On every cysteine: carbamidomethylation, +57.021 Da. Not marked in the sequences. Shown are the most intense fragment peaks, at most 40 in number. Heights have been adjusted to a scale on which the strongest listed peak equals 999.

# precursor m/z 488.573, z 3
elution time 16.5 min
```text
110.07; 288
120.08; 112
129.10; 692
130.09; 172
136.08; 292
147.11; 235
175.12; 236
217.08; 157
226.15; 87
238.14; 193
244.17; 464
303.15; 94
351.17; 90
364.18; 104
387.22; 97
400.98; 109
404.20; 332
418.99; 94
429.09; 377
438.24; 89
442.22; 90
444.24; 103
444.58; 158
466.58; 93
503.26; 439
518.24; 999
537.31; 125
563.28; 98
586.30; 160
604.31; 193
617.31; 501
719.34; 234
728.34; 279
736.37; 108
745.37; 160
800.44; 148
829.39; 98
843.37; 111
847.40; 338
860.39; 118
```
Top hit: [Carbamyl]-KMTVTDQVNCPK (prob. 0.99)
Modified residues: carbamylation on the N-terminus
Calculated mass: 1462.6908 Da
From protein: Apolipoprotein D (APOD, P05090)
Measured neutral mass: 1462.697 Da
Order not shown by the fragments: K1-M2, N9-C10
Ions assigned:
  129.10 y1-18
  130.09 y1-17
  147.11 y1
  217.08 int(TD)
  226.15 y2-18
  244.17 y2
  303.15 b2
  351.17 b6-18^2
  404.20 b3
  503.26 b4
  518.24 y4
  586.30 b5-18
  604.31 b5
  617.31 y5
  719.34 b6
  728.34 y6-17
  745.37 y6
  829.39 b7-18
  843.37 y7-17
  847.40 b7
  860.39 y7

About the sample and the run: The origin of the sample is Homo sapiens. Proteolytic enzyme: trypsin. Fragmented using HCD.